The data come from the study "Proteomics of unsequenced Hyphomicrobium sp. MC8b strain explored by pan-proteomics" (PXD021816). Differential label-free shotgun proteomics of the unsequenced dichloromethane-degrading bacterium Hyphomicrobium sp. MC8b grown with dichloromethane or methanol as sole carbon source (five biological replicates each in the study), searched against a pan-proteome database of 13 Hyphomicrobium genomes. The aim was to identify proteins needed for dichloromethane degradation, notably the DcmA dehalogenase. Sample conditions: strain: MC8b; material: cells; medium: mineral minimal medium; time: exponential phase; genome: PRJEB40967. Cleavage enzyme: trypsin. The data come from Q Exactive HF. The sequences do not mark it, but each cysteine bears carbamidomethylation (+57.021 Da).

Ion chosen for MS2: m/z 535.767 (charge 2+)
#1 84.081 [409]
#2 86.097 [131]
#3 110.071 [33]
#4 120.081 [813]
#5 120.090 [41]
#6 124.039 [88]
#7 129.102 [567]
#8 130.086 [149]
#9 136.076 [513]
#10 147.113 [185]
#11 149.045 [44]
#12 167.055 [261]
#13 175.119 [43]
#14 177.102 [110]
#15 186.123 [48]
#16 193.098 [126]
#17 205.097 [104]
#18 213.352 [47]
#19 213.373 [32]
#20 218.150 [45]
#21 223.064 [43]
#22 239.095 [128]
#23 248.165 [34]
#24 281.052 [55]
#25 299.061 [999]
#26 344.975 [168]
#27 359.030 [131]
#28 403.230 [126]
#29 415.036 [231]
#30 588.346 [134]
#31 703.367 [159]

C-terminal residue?
Lysine, K.

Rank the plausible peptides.
FGYDGKGQAK
Probability: 99%
Alternative assignments: none found

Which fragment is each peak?
F immonium (120.081) | y1-H2O+ (129.102) | Y immonium (136.076) | K-NH3 immonium (84.081) | y1+ (147.113) | y7+ (703.367) | y1-NH3+ (130.086) | y6+ (588.346) | y4+ (403.230) | a2+ (177.102) | b2+ (205.097) | y2+ (218.150)

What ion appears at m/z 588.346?
That peak, m/z 588.346, is y6+: the last 6 residues (GKGQAK), charge 1+.

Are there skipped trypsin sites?
The missed-cleavage count is 1, with no cut after K6.

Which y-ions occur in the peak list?
y1, y2, y4, y6 and y7.

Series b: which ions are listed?
b2.